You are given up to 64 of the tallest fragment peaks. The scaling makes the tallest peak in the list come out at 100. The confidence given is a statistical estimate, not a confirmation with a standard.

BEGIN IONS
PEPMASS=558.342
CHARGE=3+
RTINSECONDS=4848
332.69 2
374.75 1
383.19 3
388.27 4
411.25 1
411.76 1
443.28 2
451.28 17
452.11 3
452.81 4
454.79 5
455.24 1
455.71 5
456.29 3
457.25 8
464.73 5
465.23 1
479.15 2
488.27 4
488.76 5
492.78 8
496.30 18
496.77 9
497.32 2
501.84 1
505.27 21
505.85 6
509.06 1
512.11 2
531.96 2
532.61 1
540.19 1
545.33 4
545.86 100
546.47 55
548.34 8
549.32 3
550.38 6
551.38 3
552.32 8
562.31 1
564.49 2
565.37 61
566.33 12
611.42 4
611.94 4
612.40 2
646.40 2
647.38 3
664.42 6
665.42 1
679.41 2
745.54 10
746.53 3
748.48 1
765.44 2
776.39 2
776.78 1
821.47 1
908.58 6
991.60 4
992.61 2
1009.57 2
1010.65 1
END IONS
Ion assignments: 451.28 -> y1 +K(tmtpro), 565.37 -> y2 +N, 664.42 -> y3 +V, 765.44 -> y4 +T, 383.19 -> y4(2+), 464.73 -> y5(2+) +Y, 745.54 -> b4, 908.58 -> b5 +Y, 454.79 -> b5(2+), 1009.57 -> b6 +T, 611.94 -> b8(2+) +VN, 548.34 -> y2-17, 647.38 -> y3-17, 991.60 -> b6-18, 496.30 -> b6-18(2+), 545.86 -> b7-18(2+), 552.32 -> precursor-18(3+), 452.11 -> y1 isotope, 549.32 -> y2-17 isotope, 566.33 -> y2 isotope, 665.42 -> y3 isotope, 746.53 -> b4 isotope, 992.61 -> b6-18 isotope, 1010.65 -> b6 isotope
Potential peptides: {"(tmtpro)-DLLVYTVNK(tmtpro)": "confident"}
Calculated monoisotopic mass: 1672.0057 Da
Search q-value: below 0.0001
Protein: Amine oxidase (KY5_6313, A0A291QHY4)
Position in protein: 187-195
Organism: Streptomyces formicae
Measured neutral mass: 1672.004 Da
Order taken from the database: D1-V4

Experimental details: Organism: Streptomyces formicae. The sample: material: whole-cell biomass; medium: SFM agar; time: 5 days growth. The enzyme used for digestion was trypsin. Instrument = Orbitrap Eclipse; fragmentation = CID. MS2 resolution: low (0.5 m/z tolerance).